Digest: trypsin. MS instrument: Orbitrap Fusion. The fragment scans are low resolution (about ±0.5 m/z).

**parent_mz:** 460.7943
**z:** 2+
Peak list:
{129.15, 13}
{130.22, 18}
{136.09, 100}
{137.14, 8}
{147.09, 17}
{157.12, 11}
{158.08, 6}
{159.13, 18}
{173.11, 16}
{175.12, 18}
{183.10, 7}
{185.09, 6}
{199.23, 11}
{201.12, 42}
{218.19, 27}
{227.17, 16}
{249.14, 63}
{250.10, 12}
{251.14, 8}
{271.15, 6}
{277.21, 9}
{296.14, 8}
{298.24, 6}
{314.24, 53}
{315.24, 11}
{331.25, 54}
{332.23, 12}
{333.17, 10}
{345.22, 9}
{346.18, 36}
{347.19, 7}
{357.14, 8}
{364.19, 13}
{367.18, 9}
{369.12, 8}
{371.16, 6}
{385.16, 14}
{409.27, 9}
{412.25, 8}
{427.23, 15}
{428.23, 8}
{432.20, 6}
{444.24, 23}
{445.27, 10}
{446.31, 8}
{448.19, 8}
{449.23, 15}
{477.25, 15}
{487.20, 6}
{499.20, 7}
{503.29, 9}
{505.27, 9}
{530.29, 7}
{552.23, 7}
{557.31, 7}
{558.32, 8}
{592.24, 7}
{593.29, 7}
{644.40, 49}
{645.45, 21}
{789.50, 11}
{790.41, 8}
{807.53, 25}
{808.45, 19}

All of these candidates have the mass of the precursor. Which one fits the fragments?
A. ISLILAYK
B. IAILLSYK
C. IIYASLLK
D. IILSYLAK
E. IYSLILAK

E; IYSLILAK. b and y ions matched in the spectrum: 5 for A, 5 for B, 3 for C, 6 for D and 10 for E.

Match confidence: almost certain
Annotated peaks: 136.09 imm. Y, 249.14 a2, 331.25 y3, 644.40 y6, 201.12 y2-NH3, 346.18 b3-H2O, 218.19 y2, 807.53 y7, 444.24 y4, 645.45 y6 13C, 147.09 y1, 449.23 a4, 477.25 b4, 364.19 b3, 129.15 y1-H2O, 789.50 y7-H2O, 277.21 b2, 557.31 y5